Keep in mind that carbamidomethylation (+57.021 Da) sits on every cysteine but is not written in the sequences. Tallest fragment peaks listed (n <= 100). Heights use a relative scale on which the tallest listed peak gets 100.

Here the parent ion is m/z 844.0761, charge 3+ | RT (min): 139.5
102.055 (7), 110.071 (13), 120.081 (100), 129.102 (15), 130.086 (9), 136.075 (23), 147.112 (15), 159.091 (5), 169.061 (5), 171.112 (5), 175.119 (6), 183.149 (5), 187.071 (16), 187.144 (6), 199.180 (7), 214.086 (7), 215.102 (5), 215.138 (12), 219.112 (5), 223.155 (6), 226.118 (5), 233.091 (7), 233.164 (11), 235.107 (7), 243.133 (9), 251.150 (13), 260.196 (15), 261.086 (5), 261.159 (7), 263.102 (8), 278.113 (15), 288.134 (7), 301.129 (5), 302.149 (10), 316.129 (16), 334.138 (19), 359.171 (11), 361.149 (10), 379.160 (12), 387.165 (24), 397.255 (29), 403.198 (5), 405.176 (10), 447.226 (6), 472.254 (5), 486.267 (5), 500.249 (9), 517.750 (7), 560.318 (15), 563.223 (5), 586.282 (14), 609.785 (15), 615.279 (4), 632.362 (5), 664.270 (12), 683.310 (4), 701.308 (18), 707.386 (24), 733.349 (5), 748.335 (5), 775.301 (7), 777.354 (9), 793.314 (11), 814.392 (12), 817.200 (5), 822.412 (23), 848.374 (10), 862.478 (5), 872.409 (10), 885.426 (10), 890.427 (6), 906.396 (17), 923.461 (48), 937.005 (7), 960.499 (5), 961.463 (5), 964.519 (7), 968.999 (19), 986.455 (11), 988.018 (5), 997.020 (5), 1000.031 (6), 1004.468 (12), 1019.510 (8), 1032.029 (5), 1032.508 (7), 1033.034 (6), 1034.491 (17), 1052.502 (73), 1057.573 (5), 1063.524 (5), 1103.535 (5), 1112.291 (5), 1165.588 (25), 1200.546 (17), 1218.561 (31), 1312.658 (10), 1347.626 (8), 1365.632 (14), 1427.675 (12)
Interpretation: EGFALDKENVDFIETDFYHIK (0.99)
Modifications: none
Formula: C117H168N26O37
Theoretical neutral mass: 2529.2064 Da
Share of listed intensity explained: 70%
Cleavages seen: 17 of 20
Observed mass: 2529.206 Da
Residues the ladder does not order: E1-G2, L5-K7
Marked peaks: 102.055 a1, 110.071 imm H, 120.081 imm F, 129.102 y1-H2O, 130.086 y1-NH3, 136.075 imm Y, 147.112 y1, 169.061 b2-H2O, 187.071 b2, 215.102 int. VD, 215.138 int. IE-CO, 219.112 int. FA, 223.155 int. HI-CO, 233.164 int. FI-CO, 235.107 int. DF-CO, 243.133 int. IE, 251.150 int. HI, 260.196 y2, 261.159 int. FI, 263.102 int. DF, 301.129 int. YH, 316.129 b3-H2O, 334.138 b3, 387.165 b4-H2O, 397.255 y3, 403.198 y6-NH3(2+), 405.176 b4, 447.226 int. FALD, 500.249 b5-H2O, 517.750 y8-H2O(2+), 560.318 y4, 563.223 int. DFYH, 609.785 b11(2+), 615.279 b6-H2O, 707.386 y5, 822.412 y6, 872.409 b8-H2O, 885.426 y14(2+), 890.427 b8, 923.461 y7, 986.455 b9-H2O, 1004.468 b9, 1034.491 y8-H2O, 1052.502 y8, 1063.524 y17(2+), 1103.535 b10, 1165.588 y9, 1200.546 b11-H2O, 1218.561 b11, 1312.658 y10, 1347.626 b12-H2O, 1365.632 b12, 1427.675 y11

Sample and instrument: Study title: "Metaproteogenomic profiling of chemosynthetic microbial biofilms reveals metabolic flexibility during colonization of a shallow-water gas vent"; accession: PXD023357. Sample conditions: organism: microbial mat metagenome (Epsilon- and Gammaproteobacteria); material: filamentous microbial biofilm; setting: shallow-water marine gas vent, about 3 m depth; extract: total protein, Laemmli buffer and urea, in-gel trypsin digest; method: label-free nanoLC-MS/MS, C18, Q Exactive HF, data-dependent acquisition. Digested with trypsin.